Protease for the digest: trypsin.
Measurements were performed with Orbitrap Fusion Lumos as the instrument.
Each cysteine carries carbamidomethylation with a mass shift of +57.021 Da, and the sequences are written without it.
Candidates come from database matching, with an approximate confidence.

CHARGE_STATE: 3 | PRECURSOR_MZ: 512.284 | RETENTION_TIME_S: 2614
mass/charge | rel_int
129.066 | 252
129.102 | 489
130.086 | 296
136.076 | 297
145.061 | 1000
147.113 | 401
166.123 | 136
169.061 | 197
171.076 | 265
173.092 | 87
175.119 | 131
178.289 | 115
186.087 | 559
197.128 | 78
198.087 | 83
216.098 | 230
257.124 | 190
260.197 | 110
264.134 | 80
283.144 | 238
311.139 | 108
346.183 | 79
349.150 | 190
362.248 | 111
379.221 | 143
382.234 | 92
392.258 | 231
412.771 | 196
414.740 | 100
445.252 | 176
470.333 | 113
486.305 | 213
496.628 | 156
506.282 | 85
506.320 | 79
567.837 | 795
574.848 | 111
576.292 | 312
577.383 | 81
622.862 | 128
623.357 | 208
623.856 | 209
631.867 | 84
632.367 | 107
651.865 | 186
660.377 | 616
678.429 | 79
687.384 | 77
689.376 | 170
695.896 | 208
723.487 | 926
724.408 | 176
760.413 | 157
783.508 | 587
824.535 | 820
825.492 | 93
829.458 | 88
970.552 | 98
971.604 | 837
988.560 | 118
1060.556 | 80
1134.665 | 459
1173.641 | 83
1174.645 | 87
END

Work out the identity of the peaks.
y1 = 147.113 | y2 = 260.197 | y4 = 470.333 | y6 = 723.487 | y6++ = 362.248 | y7 = 824.535 | y7++ = 412.771 | y8 = 971.604 | y8++ = 486.305 | y9 = 1134.665 | y9++ = 567.837 | y10++ = 631.867 | y11++ = 660.377 | y12++ = 695.896 | y13++ = 724.408 | b2 = 145.061 | b3 = 216.098 | y1-H2O = 129.102 | y1-NH3 = 130.086 | y10-H2O++ = 622.862 | y10-NH3++ = 623.357 | y11-NH3++ = 651.865 | y12-NH3++ = 687.384 | b3-H2O = 198.087 | precursor-H2O+++ = 506.282 | GA internal = 129.066 | GQ internal = 186.087 | AGQ internal = 257.124 | YF-CO internal = 283.144 | YF internal = 311.139 | GQY internal = 349.150 | PRPLI internal = 577.383 | immonium Y = 136.076 | y10-NH3++ isotope = 623.856 | y10++ isotope = 632.367

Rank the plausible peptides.
SGAGQYFTPRPLIK
Assignment confidence: confident, 99%

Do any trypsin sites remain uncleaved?
The peptide contains none.

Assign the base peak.
The signal at m/z 145.061 corresponds to b2, namely the first 2 residues (SG), charge 1+.